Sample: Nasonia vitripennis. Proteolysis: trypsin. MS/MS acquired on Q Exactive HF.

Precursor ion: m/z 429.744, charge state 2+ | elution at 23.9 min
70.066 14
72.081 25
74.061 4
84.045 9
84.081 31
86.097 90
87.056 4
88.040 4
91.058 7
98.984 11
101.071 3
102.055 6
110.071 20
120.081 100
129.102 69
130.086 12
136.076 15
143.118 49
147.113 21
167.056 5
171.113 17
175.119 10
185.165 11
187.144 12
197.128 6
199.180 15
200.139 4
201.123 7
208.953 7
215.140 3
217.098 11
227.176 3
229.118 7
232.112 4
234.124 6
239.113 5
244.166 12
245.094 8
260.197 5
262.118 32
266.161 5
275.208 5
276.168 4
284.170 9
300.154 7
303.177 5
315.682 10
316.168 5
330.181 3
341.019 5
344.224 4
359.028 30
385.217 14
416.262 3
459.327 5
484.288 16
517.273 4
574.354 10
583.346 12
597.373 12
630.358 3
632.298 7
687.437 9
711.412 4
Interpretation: FNIVTHK (confident, 99%)
Modifications: none | Formula: C40H63N11O10 | Share of listed intensity explained: 56% | Bonds covered: 6 of 6 | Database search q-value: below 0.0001 | From protein: EndoU domain-containing protein (A0A7M7G8R8) | Location: 627-633 | Species: Nasonia vitripennis | Precursor neutral mass: 857.473 Da
Fragment assignments: imm F at 120.081 | imm L/I at 86.097 | y1-H2O at 129.102 | b2 at 262.118 | imm K-NH3 at 84.081 | imm V at 72.081 | y1 at 147.113 | imm H at 110.071 | y4 at 484.288 | y3 at 385.217 | y5 at 597.373 | y1-NH3 at 130.086 | y2 at 284.170 | b2-NH3 at 245.094 | internal VT at 201.123 | a2 at 234.124 | internal TH at 239.113 | y2-H2O at 266.161 | imm T at 74.061 | imm N at 87.056 | y6 at 711.412
Likely interfering peptide: AVIDAIKK/2 at m/z 429.28, with b2 at 171.113 | y2 at 275.208 | y4 at 459.327 | y5 at 574.354 | b6 at 583.346 | y6 at 687.437